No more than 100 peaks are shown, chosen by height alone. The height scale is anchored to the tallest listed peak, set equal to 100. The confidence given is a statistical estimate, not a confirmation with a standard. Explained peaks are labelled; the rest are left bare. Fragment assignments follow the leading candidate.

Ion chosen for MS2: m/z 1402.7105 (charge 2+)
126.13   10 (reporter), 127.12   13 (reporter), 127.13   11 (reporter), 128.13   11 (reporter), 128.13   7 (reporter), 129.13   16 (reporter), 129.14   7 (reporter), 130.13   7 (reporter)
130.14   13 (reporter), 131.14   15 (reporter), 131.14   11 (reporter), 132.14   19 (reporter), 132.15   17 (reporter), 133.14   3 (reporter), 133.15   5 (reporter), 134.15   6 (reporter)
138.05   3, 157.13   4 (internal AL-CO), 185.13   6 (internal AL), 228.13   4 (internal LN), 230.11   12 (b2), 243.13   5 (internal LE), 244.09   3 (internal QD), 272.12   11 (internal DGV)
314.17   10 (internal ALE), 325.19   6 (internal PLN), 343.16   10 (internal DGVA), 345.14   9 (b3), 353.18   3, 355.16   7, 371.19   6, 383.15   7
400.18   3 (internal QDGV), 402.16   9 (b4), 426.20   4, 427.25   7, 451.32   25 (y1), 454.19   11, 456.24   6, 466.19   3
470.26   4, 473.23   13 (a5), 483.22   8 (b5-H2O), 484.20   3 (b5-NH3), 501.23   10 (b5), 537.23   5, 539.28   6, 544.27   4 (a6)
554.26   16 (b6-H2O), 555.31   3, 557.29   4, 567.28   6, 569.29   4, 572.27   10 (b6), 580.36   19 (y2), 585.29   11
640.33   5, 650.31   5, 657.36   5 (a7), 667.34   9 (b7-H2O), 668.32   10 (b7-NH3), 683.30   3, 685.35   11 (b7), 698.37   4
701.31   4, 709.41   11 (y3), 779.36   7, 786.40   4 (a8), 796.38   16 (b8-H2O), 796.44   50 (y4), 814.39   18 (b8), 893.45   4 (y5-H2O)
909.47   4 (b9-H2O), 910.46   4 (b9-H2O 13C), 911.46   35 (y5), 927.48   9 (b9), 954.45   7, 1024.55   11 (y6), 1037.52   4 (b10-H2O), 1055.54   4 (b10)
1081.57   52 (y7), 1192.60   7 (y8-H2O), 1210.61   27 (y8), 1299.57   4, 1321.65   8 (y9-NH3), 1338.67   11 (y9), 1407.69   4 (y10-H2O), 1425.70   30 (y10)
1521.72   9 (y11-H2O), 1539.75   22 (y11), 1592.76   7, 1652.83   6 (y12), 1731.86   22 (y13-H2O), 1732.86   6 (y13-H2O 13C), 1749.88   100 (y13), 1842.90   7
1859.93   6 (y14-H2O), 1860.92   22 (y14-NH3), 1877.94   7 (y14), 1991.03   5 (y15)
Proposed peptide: TQDGVALEIQPLNSQEGLDSEEK[TMTpro]
Est. probability: 99%
Modified residues: a TMTpro tag on K23 | Theoretical neutral mass: 2803.4048 Da | Explained intensity: 86% | Observed mass: 2803.406 Da

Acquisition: Biological source: Rattus norvegicus. Sample conditions: material: hippocampus; time: young adult (8 weeks old at start); tmt mix: ethanol gavage and water gavage rats; fraction: 5. The peptides come from proteins digested with trypsin. Acquisition instrument: Q Exactive HF.